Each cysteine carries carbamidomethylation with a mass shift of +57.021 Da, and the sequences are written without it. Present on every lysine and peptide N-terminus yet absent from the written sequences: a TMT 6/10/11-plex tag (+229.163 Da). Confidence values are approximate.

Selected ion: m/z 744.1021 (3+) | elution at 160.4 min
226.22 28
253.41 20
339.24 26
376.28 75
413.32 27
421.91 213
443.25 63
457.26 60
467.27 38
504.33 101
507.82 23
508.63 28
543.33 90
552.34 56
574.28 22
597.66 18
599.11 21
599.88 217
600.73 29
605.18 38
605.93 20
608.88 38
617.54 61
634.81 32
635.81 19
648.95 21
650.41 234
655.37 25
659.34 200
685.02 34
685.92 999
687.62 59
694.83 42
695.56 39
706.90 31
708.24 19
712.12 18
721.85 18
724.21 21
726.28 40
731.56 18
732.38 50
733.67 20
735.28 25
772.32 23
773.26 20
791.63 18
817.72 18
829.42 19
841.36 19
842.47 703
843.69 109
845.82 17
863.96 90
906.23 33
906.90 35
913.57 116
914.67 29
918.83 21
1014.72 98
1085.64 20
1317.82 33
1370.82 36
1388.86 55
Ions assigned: b(12)-H2O^2 at 685.92, y(5) at 842.47, b(11)-H2O^2 at 650.41, b(10)-H2O^2 at 599.88, y(5)^2 at 421.91, b(11)^2 at 659.34, y(6) at 913.57, y(2) at 504.33, y(7) at 1014.72, b(9)-H2O^2 at 543.33, b(15)^2 at 863.96, y(1) at 376.28, y(3) at 617.54, y(6)^2 at 457.26, b(9)^2 at 552.34, b(12) at 1388.86, b(12)^2 at 694.83, b(10)^2 at 608.88, b(12)-H2O at 1370.82, b(11) at 1317.82, y(6) iso1 at 914.67, b(6) at 772.32, y(7)^2 at 507.82, b(9)-H2O at 1085.64
Call: ATLADALMSLTAPQLQK (99%)
Modified residues: only the fixed ones; Mass error: +1.6 ppm; Share of listed intensity explained: 75%; Cleavages seen: 8 of 16; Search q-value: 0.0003; Protein match: PPM-type phosphatase domain-containing protein (PAPYR_8746, A0ABQ8UBI3)

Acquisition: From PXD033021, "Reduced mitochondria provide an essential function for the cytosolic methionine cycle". The sample analysed here came from Paratrimastix pyriformis. Proteins were digested with trypsin. MS/MS on Orbitrap Fusion, fragmentation by CID. Fragment tolerance: 0.5 m/z.